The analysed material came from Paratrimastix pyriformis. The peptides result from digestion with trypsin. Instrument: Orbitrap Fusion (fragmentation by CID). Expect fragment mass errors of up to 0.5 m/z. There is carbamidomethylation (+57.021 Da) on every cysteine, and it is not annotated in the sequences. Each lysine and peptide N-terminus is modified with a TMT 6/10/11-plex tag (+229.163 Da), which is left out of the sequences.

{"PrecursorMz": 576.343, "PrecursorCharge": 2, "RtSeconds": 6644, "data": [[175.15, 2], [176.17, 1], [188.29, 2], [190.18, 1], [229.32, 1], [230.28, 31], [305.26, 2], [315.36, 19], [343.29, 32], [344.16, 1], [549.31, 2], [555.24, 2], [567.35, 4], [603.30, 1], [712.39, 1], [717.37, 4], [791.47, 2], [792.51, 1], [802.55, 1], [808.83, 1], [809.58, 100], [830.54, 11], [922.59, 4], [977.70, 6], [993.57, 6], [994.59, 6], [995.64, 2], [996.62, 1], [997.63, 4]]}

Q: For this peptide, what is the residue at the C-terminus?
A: R, arginine.

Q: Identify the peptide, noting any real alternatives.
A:
#1 IPYGGLFR (confidence 99%)

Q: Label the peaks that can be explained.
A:
  809.58 y7
  343.29 b1
  315.36 a1
  830.54 b6
  977.70 b7
  717.37 b5
  567.35 parent-H2O^2
  305.26 y2-NH3
  175.15 y1

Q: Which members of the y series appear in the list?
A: y1 and y7.

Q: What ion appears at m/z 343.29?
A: m/z 343.29 represents b1, namely the first residue (I), charge 1+.